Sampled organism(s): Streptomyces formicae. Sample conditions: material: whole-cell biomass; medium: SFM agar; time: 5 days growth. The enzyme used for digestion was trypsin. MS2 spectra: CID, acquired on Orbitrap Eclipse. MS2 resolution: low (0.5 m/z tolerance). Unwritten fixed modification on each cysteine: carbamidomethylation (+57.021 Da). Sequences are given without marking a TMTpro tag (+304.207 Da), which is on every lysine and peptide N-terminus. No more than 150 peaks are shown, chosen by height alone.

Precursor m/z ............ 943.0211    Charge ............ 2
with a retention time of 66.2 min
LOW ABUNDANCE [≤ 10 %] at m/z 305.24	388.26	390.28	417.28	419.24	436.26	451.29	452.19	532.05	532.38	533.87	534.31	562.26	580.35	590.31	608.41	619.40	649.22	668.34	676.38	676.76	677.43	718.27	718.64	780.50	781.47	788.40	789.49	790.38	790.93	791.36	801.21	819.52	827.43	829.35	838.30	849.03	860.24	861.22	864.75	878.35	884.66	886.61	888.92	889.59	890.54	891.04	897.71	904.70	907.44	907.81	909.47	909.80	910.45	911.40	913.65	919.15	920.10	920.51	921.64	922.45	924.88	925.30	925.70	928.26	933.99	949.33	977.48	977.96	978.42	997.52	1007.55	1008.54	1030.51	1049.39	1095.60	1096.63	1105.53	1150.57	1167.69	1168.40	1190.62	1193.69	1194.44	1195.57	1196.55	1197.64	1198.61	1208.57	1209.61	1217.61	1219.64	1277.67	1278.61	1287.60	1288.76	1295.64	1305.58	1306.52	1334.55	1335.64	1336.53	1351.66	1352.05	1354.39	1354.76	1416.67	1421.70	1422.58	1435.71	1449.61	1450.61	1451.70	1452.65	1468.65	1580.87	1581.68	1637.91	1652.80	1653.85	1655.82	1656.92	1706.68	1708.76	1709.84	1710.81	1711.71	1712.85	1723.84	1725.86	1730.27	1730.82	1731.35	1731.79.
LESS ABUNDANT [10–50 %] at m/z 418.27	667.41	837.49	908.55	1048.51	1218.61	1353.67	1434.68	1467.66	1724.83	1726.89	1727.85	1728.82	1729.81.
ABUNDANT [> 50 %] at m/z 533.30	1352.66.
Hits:
  LDGQCVAGLSEK, 0.99
Chemical formula: C68[13C]14H139N17[15N]4O26S | Theoretical neutral mass: 1884.0272 Da | Error: +0.2 ppm | Matched intensity: 65% | Bonds covered: 11 of 11 | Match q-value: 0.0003 | From protein: triacylglycerol lipase (KY5_1594c, A0A291Q4U8) | Location: 184-195 | Organism: Streptomyces formicae | Observed mass: 1884.028 Da
Peak annotations: 451.29 (y1), 580.35 (y2), 667.41 (y3), 780.50 (y4), 837.49 (y5), 908.55 (y6), 1007.55 (y7), 1167.69 (y8), 1295.64 (y9), 1352.66 (y10), 1467.66 (y11), 418.27 (b1), 533.30 (b2), 718.27 (b4), 878.35 (b5), 977.48 (b6), 1048.51 (b7), 1105.53 (b8), 1218.61 (b9), 1305.58 (b10), 1434.68 (b11), 890.54 (y6-H2O), 1334.55 (y10-H2O), 1335.64 (y10-NH3), 1416.67 (b11-H2O), 390.28 (a1), 933.99 (p-H2O²⁺), 419.24 (b1 iso1), 452.19 (y1 iso1), 668.34 (y3 iso1), 781.47 (y4 iso1), 838.30 (y5 iso1), 909.47 (y6 iso1), 1008.54 (y7 iso1), 1049.39 (b7 iso1), 1219.64 (b9 iso1), 1306.52 (b10 iso1), 1336.53 (y10-NH3 iso1), 1353.67 (y10 iso1), 1435.71 (b11 iso1), 1468.65 (y11 iso1)